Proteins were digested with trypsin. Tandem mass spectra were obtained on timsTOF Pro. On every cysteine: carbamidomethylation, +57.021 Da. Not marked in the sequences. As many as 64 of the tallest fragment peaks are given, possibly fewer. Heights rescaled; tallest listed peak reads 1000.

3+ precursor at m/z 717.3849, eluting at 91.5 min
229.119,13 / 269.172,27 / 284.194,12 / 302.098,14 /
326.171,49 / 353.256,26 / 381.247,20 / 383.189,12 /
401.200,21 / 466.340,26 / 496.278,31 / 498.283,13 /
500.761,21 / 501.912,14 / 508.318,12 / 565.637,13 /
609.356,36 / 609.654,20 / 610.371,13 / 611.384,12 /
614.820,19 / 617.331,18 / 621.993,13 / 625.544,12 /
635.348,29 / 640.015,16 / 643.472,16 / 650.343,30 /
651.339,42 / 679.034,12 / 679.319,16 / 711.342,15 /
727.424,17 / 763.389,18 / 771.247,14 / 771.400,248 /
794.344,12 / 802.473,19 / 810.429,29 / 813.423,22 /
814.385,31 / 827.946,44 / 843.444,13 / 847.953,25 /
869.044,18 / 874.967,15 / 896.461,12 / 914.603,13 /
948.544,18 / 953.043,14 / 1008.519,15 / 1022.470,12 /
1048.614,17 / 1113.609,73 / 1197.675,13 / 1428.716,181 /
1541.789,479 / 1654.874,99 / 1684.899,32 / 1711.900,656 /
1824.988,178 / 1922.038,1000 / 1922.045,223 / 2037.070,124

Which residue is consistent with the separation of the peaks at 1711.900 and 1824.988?
The residue mass of leucine or isoleucine (L/I) is 113.084, which matches the gap of 113.088.

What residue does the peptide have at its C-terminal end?
Arginine, i.e. R.

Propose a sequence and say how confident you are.
- LDPLGILEADLSGERPEGIR - near certain, 99%

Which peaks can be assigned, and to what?
y(18)+ (1922.038); y(16)+ (1711.900); y(14)+ (1541.789); y(14)++ (771.400); y(13)+ (1428.716); y(17)+ (1824.988); y(19)+ (2037.070); y(15)+ (1654.874); y(10)+ (1113.609); b(3)+ (326.171); y(15)++ (827.946); b(6)+ (609.356); b(5)+ (496.278); y(12)++ (650.343); y(16)-NH3++ (847.953); y(9)++ (500.761); y(11)++ (614.820); y(6)+ (727.424); b(2)+ (229.119); y(8)-NH3+ (896.461)

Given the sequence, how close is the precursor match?
The m/z should be 717.3866 in theory, so the error is -2.3 ppm.

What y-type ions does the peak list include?
y6, y9, y10, y11, y12, y13, y14, y15, y16, y17, y18 and y19.

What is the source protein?
2-oxoglutarate dehydrogenase complex component E1 (EDS130_LOCUS3526, A0A813R037, Adineta ricciae), residues 793 to 812; the same sequence is also encoded elsewhere (other genes: 1).